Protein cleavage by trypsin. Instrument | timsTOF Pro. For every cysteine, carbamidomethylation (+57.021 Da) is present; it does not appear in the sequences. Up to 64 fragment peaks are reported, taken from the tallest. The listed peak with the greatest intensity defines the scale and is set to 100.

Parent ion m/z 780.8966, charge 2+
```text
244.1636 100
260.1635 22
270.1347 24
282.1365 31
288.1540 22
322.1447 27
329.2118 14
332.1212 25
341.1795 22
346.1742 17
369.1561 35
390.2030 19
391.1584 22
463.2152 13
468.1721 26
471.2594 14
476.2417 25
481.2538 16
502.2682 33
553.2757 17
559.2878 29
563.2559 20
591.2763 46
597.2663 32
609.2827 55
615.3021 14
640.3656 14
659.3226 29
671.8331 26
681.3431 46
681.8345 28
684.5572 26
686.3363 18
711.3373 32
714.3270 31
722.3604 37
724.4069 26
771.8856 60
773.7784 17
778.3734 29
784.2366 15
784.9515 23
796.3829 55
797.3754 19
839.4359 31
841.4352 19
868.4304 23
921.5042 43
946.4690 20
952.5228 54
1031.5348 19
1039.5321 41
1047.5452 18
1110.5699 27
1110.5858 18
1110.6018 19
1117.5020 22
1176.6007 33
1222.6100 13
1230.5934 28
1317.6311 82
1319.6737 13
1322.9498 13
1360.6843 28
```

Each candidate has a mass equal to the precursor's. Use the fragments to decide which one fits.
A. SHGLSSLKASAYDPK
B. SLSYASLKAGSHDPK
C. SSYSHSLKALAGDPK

Final answer: B, SLSYASLKAGSHDPK.

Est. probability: 99%
What each peak is: 244.1636 (y2), 711.3373 (y7), 839.4359 (y8), 952.5228 (y9), 1110.5858 (y11), 1360.6843 (y13), 288.1540 (b3), 609.2827 (b6), 722.3604 (b7), 921.5042 (b9), 1317.6311 (b13), 659.3226 (b13^2), 341.1795 (y3-18), 671.8331 (y13-18^2), 591.2763 (b6-18), 481.2538 (b10-17^2), 1047.5452 (b11-18), 260.1635 (a3), 771.8856 (p-18^2)